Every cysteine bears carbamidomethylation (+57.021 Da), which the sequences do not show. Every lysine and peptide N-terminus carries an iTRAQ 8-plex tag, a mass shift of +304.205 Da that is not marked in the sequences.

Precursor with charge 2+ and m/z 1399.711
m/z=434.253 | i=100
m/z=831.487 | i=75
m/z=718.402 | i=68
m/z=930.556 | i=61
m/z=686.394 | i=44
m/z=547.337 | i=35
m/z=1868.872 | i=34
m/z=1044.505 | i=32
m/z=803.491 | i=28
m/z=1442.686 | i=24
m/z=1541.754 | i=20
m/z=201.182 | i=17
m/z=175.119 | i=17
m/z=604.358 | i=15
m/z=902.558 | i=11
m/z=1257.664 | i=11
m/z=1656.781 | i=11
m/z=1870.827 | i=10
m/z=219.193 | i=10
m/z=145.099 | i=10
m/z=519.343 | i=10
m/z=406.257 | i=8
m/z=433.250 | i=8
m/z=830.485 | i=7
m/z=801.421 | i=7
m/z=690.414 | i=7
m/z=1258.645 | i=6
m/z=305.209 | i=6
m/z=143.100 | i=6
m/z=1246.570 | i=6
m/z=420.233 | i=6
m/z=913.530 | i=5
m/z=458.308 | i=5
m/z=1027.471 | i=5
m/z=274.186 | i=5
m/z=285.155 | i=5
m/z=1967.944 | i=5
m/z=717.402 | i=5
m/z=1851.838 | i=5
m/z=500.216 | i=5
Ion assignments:
175.119,y1
274.186,y2
458.308,y4
686.394,y6
801.421,y7
1044.505,y9
1246.570,y11
1442.686,y13
1541.754,y14
1656.781,y15
1868.872,y17
1967.944,y18
434.253,b1
547.337,b2
604.358,b3
718.402,b4
831.487,b5
930.556,b6
1257.664,b9
1027.471,y9-NH3
1851.838,y17-NH3
913.530,b6-NH3
406.257,a1
519.343,a2
803.491,a5
902.558,a6
285.155,internal IGN
ID: EIGNLVPDDVPVSDNEDNNAIVR, 0.99
Mods: only the fixed ones
Chemical formula: C111[13C]7H192N33[15N]O44
Calculated mass: 2797.4037 Da
Backbone bonds with an ion: 16 of 22
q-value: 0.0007
Observed mass: 2797.407 Da

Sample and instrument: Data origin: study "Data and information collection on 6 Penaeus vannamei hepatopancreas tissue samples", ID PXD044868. Sample from Penaeus vannamei. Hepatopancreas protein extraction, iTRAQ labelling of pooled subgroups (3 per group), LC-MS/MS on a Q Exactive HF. Sample details: material: hepatopancreas; treatment: white spot syndrome virus infection; time: 12 h post infection. Protease for the digest: trypsin. Recorded on Q Exactive HF.